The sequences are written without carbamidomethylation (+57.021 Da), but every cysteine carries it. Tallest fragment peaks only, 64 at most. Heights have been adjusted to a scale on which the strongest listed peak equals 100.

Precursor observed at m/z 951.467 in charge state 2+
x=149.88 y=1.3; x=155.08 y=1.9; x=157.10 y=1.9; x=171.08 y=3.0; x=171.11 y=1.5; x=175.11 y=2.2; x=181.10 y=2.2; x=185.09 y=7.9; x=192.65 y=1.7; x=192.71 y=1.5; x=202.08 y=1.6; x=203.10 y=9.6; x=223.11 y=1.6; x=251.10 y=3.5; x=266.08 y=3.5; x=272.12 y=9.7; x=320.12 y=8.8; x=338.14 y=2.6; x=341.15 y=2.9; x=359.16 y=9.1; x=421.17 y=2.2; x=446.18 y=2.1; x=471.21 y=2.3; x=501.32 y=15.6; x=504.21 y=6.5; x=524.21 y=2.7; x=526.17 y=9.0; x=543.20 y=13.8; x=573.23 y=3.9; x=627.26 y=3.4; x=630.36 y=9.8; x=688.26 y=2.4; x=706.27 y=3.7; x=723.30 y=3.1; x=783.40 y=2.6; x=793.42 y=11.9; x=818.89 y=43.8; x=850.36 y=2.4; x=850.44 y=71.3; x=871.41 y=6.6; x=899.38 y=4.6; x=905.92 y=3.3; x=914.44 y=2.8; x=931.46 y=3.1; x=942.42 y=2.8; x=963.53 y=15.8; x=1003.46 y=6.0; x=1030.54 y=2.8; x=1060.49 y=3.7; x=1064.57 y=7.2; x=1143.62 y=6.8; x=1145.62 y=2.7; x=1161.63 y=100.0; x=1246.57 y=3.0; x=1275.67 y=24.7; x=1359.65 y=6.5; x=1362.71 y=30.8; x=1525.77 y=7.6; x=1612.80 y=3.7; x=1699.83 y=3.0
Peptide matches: {"TTSSYSNPTIGYENRVL": "99%"}
Modified residues: none | Monoisotopic mass: 1900.9167 Da | Intensity explained: 69% | Backbone bonds with an ion: 12 of 16 | Protein match: Galectin-3-binding protein (Lgals3bp, Q07797) | Position in protein: 499-515 | Species: Mus musculus | Stretches of unproven order: N14-L17
Peak labels:
171.11	internal IG
175.11	a2
185.09	b2-18
202.08	internal SN
203.10	b2
223.11	internal SY-28
251.10	internal SY
272.12	b3-18
320.12	internal SSY-18
338.14	internal SSY
359.16	b4-18
501.32	y4
627.26	b6
630.36	y5
723.30	b7-18
793.42	y6
850.44	y7
963.53	y8
1064.57	y9
1143.62	y10-18
1161.63	y10
1275.67	y11
1362.71	y12
1525.77	y13
1612.80	y14
1699.83	y15

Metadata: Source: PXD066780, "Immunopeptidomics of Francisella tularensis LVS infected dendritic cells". Protease: none. Data acquired on Q Exactive.